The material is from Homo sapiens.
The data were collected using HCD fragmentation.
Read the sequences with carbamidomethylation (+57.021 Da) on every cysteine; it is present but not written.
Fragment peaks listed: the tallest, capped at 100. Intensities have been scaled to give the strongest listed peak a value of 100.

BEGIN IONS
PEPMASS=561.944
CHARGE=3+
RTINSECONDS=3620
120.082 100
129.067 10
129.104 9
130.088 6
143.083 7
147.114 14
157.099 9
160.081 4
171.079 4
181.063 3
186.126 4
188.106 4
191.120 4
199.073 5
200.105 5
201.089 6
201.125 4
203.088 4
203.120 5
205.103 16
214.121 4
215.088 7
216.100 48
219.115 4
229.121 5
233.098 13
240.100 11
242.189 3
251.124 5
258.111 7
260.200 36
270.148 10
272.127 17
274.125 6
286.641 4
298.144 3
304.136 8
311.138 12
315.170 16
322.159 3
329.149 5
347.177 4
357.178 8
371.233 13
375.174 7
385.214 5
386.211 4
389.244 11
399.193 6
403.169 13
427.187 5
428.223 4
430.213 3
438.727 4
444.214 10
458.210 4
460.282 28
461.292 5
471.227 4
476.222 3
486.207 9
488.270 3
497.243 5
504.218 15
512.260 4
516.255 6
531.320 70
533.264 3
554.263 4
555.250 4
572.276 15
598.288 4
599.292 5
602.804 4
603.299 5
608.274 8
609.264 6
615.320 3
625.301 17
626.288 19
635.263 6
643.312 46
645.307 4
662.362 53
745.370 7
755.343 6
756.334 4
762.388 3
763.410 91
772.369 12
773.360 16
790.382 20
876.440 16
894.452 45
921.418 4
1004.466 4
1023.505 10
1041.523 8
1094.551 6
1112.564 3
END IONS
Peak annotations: 120.082 = imm(F), 129.104 = y1-H2O, 130.088 = y1-NH3, 143.083 = internal AA, 147.114 = y1, 186.126 = internal NV-CO, 188.106 = a2, 191.120 = internal AF-CO, 199.073 = b2-NH3, 200.105 = internal QA, 201.089 = internal AE, 201.125 = internal VE-CO, 203.088 = internal MA, 205.103 = internal MT-CO, 214.121 = internal NV, 215.088 = internal MT-H2O, 216.100 = b2, 219.115 = internal AF, 229.121 = internal VE, 233.098 = internal MT, 240.100 = internal EQ-H2O, 242.189 = y2-H2O, 258.111 = internal EQ, 260.200 = y2, 272.127 = internal AAE, 274.125 = internal MAA, 298.144 = b3-NH3, 304.136 = internal TMA, 311.138 = internal EQA-H2O, 315.170 = b3, 329.149 = internal EQA, 347.177 = internal QAF, 357.178 = internal VEQ, 371.233 = y3-H2O, 375.174 = internal TMAA, 385.214 = internal AAEI, 389.244 = y3, 403.169 = internal MAAE, 427.187 = b4-NH3, 438.727 = y8-H2O++, 444.214 = b4, 460.282 = y4, 471.227 = internal NVEQ, 476.222 = internal EQAF, 512.260 = y9-H2O++, 531.320 = y5, 554.263 = b5-H2O, 555.250 = b5-NH3, 572.276 = b5, 615.320 = a6, 625.301 = b6-H2O, 626.288 = b6-NH3, 643.312 = b6, 662.362 = y6, 762.388 = a7, 763.410 = y7, 772.369 = b7-H2O, 773.360 = b7-NH3, 790.382 = b7, 876.440 = y8-H2O, 894.452 = y8, 921.418 = b8, 1004.466 = b9-H2O, 1023.505 = y9-H2O, 1041.523 = y9, 1094.551 = y10-H2O, 1112.564 = y10
Peptide: TNVEQAFMTMAAEIK 99%
Mods: none; Order taken from the database: T1-N2